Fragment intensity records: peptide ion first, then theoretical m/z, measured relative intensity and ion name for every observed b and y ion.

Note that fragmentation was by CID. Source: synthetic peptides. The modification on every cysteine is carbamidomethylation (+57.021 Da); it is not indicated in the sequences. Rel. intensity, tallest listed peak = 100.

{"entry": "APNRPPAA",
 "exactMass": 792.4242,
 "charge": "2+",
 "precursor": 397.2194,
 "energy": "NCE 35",
 "mz_values": [169.10,258.14,268.65,313.17,317.18,352.70,355.20,361.70,439.24,511.30,536.29,625.34,704.38,722.39],
 "intensity_values": [7.0,1.0,3.0,3.0,8.0,38.0,16.0,100.0,15.0,6.0,3.0,28.0,2.0,2.0],
 "annotation": ["b2+","y3+","b5++","y6++","b6++","b7++","y4+","y7++","b4+","y5+","b5+","y6+","b7+","y7+"]}

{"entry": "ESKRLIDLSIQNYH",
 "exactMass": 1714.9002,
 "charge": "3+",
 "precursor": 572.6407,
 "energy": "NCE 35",
 "mz_values": [281.12,319.14,337.67,364.23,381.18,421.74,433.18,437.72,478.28,495.24,521.80,551.78,561.24,578.34,642.37,674.33,686.37,699.39,727.45,750.42,761.36,780.92,842.47,874.44,955.56,989.47],
 "intensity_values": [1.0,3.0,5.0,1.0,2.0,7.0,9.0,6.0,3.0,2.0,3.0,12.0,100.0,2.0,3.0,20.0,4.0,6.0,2.0,3.0,27.0,13.0,2.0,18.0,2.0,8.0],
 "annotation": ["y4++","y2+","y5++","b6++","y6++","b7++","y3+","y7++","b8++","y8++","b9++","y9++","y4+","b10++","b11++","y5+","y11++","b12++","b6+","y12++","y6+","b13++","b7+","y7+","b8+","y8+"]}

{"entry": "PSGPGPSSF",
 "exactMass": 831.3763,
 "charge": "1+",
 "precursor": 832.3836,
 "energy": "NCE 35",
 "mz_values": [339.17,396.19,437.20,493.24,494.22,580.27,591.28,648.30,667.30,735.33],
 "intensity_values": [2.0,6.0,16.0,2.0,5.0,7.0,73.0,100.0,11.0,12.0],
 "annotation": ["b4+","b5+","y4+","b6+","y5+","b7+","y6+","y7+","b8+","y8+"]}

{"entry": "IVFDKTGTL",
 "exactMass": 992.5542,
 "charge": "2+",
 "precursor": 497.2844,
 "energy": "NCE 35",
 "mz_values": [213.16,360.23,381.21,391.22,440.74,475.26,519.31,634.34,781.41,862.47,880.48],
 "intensity_values": [23.0,2.0,1.0,5.0,2.0,10.0,2.0,7.0,100.0,2.0,2.0],
 "annotation": ["b2+","b3+","b7++","y4+","y8++","b4+","y5+","y6+","y7+","b8+","y8+"]}

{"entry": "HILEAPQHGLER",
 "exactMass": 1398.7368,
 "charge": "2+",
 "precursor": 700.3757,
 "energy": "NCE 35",
 "mz_values": [251.15,304.16,364.23,417.25,418.72,454.24,474.27,492.26,493.28,548.80,564.31,575.30,611.33,613.32,631.85,661.37,739.38,789.43,836.44,907.47,926.48,983.51,1036.52,1096.59,1149.60,1225.63,1262.69],
 "intensity_values": [23.0,1.0,5.0,4.0,1.0,4.0,10.0,2.0,16.0,1.0,28.0,15.0,8.0,2.0,25.0,2.0,2.0,4.0,67.0,38.0,5.0,1.0,32.0,1.0,100.0,6.0,5.0],
 "annotation": ["b2+","y2+","b3+","y3+","y7++","y8++","y4+","b9++","b4+","b10++","b5+","y10++","y5+","b11++","y11++","b6+","y6+","b7+","y7+","y8+","b8+","b9+","y9+","b10+","y10+","b11+","y11+"]}

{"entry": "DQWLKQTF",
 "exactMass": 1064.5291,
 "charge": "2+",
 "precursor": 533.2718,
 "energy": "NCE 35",
 "mz_values": [166.09,244.09,267.13,336.18,395.19,400.21,411.73,430.17,450.73,475.76,523.29,543.26,636.37,671.35,799.41,822.45,900.46],
 "intensity_values": [33.9,32.3,22.6,1.6,9.7,4.8,8.1,29.0,46.8,17.7,45.2,29.0,37.1,11.3,37.1,59.7,100.0],
 "annotation": ["y1+","b2+","y2+","b5++","y3+","b6++","y6++","b3+","b7++","y7++","y4+","b4+","y5+","b5+","b6+","y6+","b7+"]}

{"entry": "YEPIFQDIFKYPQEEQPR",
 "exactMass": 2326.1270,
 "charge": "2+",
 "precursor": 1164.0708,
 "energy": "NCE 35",
 "mz_values": [400.23,503.25,529.27,650.32,658.32,775.39,778.38,786.37,839.42,883.43,893.40,912.95,1006.49,1018.02,1028.49,1046.49,1082.54,1153.56,1174.59,1281.65,1321.65,1434.74,1444.71,1549.76,1677.82,1798.87,1824.89,1927.91],
 "intensity_values": [3.0,1.0,6.0,2.0,2.0,1.0,2.0,2.0,2.0,87.0,3.0,12.0,7.0,100.0,2.0,62.0,2.0,3.0,20.0,5.0,33.0,17.0,26.0,14.0,6.0,2.0,4.0,2.0],
 "annotation": ["y3+","b4+","y4+","b5+","y5+","y12++","b6+","y6+","y13++","y7+","b7+","y14++","b8+","y16++","b16++","y8+","y17++","b9+","y9+","b10+","y10+","y11+","b11+","y12+","y13+","b14+","y14+","b15+"]}

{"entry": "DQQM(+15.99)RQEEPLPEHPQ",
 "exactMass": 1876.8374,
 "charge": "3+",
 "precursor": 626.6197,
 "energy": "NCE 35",
 "mz_values": [244.09,304.15,372.15,402.18,409.21,466.70,473.74,519.19,531.22,579.75,602.29,607.28,636.29,675.29,680.34,720.37,753.85,803.35,817.42,932.39,946.46,1061.43,1075.51],
 "intensity_values": [6.0,4.0,1.0,5.0,49.0,18.0,3.0,2.0,63.0,7.0,2.0,55.0,9.0,3.0,5.0,5.0,5.0,3.0,100.0,5.0,6.0,26.0,2.0],
 "annotation": ["b2+","y5++","b3+","b6++","y7++","b7++","y8++","b4+","b8++","b9++","y10++","y5+","b10++","b5+","y11++","y6+","y12++","b6+","y7+","b7+","y8+","b8+","y9+"]}

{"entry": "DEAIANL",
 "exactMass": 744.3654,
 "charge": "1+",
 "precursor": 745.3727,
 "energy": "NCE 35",
 "mz_values": [245.08,246.14,316.11,317.18,429.20,430.27,500.24,501.30,614.28,630.35],
 "intensity_values": [30.0,4.0,81.0,11.0,78.0,28.0,100.0,30.0,83.0,3.0],
 "annotation": ["b2+","y2+","b3+","y3+","b4+","y4+","b5+","y5+","b6+","y6+"]}

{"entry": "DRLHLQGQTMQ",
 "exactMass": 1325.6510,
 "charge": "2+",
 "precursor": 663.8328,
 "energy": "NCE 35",
 "mz_values": [272.14,278.12,379.16,382.21,385.22,410.72,471.73,474.75,507.22,522.28,525.28,528.27,564.24,590.80,606.32,635.36,692.30,763.42,805.39,820.44,942.45,948.50,1049.55,1055.53,1180.59],
 "intensity_values": [10.0,12.0,7.0,2.0,8.0,4.0,3.0,14.0,7.0,43.0,55.0,6.0,22.0,88.0,53.0,100.0,21.0,84.0,22.0,10.0,16.0,44.0,17.0,10.0,43.0],
 "annotation": ["b2+","y2+","y3+","b6++","b3+","b7++","y8++","b8++","y4+","b4+","b9++","y9++","y5+","b10++","y10++","b5+","y6+","b6+","y7+","b7+","y8+","b8+","b9+","y9+","b10+"]}